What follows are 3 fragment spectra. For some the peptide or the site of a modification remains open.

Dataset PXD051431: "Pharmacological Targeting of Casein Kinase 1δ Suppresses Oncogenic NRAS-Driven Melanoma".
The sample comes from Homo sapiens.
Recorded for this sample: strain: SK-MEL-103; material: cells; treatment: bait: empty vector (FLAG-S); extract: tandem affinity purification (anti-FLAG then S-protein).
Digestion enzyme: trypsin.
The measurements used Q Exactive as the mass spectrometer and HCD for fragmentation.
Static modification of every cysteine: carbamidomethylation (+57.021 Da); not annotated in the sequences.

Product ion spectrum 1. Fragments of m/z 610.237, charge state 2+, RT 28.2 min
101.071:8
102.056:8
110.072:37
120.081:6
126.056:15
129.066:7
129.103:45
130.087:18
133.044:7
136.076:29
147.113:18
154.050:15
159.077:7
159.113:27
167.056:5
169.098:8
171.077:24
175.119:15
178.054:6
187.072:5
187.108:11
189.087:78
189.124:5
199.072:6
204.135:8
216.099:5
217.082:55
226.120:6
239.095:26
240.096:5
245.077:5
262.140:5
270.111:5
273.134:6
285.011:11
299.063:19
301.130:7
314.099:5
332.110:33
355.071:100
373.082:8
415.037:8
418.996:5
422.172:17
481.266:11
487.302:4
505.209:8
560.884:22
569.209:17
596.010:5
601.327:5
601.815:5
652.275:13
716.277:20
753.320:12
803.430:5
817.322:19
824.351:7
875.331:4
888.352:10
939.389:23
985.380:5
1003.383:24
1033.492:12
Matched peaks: 147.113 (y1 +K), 262.140 (y2 +D), 422.172 (y3 +C), 569.209 (y4 +M(ox)), 716.277 (y5 +F), 817.322 (y6 +T), 888.352 (y7 +A), 1003.383 (y8 +D), 217.082 (b2 +SE), 332.110 (b3 +D), 129.103 (y1-18), 130.087 (y1-17), 505.209 (y4-64), 652.275 (y5-64), 753.320 (y6-64), 939.389 (y8-64), 985.380 (y8-18), 199.072 (b2-18), 314.099 (b3-18), 189.087 (a2), 102.056 (imm(E)), 120.081 (imm(F)), 133.044 (imm(C(cam)))
Assignment: SEDATFM(ox)CDK
Reliability: high, 99%
Could also be: none in contention

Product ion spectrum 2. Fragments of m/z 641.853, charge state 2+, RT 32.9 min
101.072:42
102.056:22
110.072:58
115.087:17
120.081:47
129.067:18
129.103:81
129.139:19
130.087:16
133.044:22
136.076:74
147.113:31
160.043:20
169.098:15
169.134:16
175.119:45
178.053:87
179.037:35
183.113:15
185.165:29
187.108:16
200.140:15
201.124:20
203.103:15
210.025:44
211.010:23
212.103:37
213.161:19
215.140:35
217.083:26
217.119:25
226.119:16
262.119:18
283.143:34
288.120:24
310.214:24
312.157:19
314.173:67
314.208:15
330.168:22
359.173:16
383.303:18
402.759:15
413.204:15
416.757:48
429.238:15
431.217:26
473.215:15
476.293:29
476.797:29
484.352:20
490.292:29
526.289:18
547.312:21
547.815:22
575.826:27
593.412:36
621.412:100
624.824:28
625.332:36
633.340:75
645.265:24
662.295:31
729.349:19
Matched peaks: none made
Assignment: none found

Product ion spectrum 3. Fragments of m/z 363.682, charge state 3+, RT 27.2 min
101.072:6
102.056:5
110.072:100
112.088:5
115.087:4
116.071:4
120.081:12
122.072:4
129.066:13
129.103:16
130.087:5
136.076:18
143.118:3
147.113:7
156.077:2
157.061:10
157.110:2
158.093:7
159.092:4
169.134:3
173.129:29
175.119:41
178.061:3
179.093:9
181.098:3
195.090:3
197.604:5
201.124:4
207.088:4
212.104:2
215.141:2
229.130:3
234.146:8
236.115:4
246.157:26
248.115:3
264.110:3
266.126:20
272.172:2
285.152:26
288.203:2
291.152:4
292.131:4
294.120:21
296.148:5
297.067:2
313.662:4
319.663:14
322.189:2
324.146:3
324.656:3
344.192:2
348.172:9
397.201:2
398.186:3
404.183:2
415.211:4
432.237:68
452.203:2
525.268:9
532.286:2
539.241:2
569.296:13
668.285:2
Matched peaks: none made
Assignment: no reliable match